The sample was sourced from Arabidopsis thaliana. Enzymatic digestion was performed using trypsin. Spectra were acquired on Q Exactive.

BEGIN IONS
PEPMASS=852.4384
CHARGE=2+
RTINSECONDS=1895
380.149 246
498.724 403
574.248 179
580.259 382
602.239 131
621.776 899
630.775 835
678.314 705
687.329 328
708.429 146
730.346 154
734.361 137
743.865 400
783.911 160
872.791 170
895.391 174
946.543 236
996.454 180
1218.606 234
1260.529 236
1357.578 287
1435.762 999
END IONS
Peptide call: HMEGFGVHTYTLIAK (99%)
Mods: none
Chemical formula: C78H118N20O21S
Calculated mass: 1702.8501 Da
Precursor error: +7.1 ppm
Share of listed intensity explained: 84%
Cleavages seen: 10 of 14
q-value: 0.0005
Ion assignments:
1435.76  y13
621.78  b11-18^2+
630.78  b11^2+
678.31  b12-18^2+
498.72  b9^2+
743.87  b13^2+
580.26  b10^2+
687.33  b12^2+
946.54  y8
1260.53  b11
996.45  b9
574.25  a5
895.39  b8
783.91  y14^2+
708.43  y6
602.24  b5